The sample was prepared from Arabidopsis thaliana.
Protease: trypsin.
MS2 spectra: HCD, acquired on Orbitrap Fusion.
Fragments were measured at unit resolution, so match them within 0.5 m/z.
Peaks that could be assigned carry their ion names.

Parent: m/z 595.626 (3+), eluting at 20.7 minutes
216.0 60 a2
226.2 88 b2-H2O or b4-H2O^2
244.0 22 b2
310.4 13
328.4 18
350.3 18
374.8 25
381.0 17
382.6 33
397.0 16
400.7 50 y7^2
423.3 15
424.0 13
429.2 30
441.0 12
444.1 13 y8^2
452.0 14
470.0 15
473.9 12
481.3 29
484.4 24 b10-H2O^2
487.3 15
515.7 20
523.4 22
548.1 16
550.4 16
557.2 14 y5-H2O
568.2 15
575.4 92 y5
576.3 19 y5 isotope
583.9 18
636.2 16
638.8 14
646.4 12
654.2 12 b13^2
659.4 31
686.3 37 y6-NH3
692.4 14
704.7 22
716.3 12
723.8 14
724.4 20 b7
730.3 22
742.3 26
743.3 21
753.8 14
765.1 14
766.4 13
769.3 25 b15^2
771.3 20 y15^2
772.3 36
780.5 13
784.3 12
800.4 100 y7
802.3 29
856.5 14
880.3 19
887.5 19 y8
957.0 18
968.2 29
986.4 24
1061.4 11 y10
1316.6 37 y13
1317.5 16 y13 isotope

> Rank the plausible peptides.
NEPKPASSSSPQPTETK - secure

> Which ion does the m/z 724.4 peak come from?
The signal at m/z 724.4 is annotated b7: the first 7 residues (NEPKPAS), charge 1+.